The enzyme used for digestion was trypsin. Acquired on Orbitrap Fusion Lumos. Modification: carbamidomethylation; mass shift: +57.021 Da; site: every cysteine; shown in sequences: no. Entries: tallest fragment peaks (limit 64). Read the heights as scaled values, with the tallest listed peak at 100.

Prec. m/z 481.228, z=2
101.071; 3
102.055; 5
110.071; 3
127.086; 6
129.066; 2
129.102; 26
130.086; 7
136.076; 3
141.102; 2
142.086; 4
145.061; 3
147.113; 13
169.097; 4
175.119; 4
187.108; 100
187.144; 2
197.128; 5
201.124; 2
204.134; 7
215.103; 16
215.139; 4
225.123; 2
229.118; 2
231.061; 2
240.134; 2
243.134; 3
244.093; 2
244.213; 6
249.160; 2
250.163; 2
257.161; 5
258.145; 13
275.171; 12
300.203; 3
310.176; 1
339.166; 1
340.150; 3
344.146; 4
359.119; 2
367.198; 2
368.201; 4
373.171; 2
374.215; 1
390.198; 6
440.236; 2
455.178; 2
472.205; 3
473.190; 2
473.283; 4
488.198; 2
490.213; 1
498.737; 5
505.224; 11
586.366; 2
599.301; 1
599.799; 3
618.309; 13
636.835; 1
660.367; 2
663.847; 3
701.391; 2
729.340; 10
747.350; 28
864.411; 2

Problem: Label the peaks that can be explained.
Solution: 101.071 -> imm. Q; 102.055 -> imm. E; 129.102 -> y1-H2O; 130.086 -> y1-NH3; 147.113 -> y1; 187.108 -> a2; 201.124 -> internal-VE-CO; 215.103 -> b2; 215.139 -> internal-EL-CO; 225.123 -> internal-EL-H2O; 229.118 -> internal-VE; 231.061 -> internal-DD; 243.134 -> internal-EL; 244.093 -> internal-DQ; 257.161 -> y2-H2O; 258.145 -> y2-NH3; 275.171 -> y2; 344.146 -> b3; 359.119 -> internal-DDQ; 373.171 -> y3-NH3; 390.198 -> y3; 472.205 -> internal-LDDQ; 473.190 -> internal-ELDD; 488.198 -> y4-NH3; 505.224 -> y4; 618.309 -> y5; 729.340 -> y6-H2O; 747.350 -> y6

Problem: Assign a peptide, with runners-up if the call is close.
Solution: DVELDDQK (confidence 99%)

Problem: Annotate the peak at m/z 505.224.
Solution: The ion y4 accounts for m/z 505.224: the last 4 residues (DDQK), charge 1+.